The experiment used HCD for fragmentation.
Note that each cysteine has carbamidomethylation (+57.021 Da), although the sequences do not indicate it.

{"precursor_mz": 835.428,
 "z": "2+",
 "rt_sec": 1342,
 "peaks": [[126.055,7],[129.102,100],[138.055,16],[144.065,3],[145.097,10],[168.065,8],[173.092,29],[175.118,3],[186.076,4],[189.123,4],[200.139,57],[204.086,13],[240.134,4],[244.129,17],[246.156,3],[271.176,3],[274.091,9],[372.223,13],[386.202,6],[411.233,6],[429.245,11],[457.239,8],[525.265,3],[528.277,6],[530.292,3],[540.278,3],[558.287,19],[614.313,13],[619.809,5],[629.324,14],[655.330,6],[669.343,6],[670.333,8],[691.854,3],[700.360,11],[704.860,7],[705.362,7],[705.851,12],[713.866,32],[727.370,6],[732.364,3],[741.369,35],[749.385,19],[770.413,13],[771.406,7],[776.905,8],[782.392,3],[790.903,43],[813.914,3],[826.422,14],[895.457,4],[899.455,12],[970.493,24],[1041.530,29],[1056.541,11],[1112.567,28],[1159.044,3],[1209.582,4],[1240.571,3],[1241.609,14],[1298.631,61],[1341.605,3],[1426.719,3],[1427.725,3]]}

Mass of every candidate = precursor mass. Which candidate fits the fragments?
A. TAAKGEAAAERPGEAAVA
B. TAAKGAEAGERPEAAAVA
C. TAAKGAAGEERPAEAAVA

A
Number of matched b and y ions: 25 for A, 19 for B and 15 for C.

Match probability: 0.99
Annotation: y2 189.12; y7 614.31; y8 770.41; y9 899.46; y10 970.49; y11 1041.53; y12 1112.57; y13 1241.61; y14 1298.63; y15 1426.72; y15++ 713.87; y16++ 749.39; b2 173.09; b3 244.13; b4 372.22; b5 429.25; b6 558.29; b7 629.32; b8 700.36; b9++ 386.20; b11 1056.54; b14++ 670.33; b15++ 705.85; b16++ 741.37; b17++ 790.90; y15-H2O++ 704.86; b5-H2O 411.23; b6-H2O 540.28; b16-H2O++ 732.36; b17-NH3++ 782.39; a2 145.10; a6 530.29; p-H2O++ 826.42; internal AK 200.14; internal AAK 271.18; internal PGEAAV 525.27; y15-H2O++ 13C 705.36; y15 13C 1427.73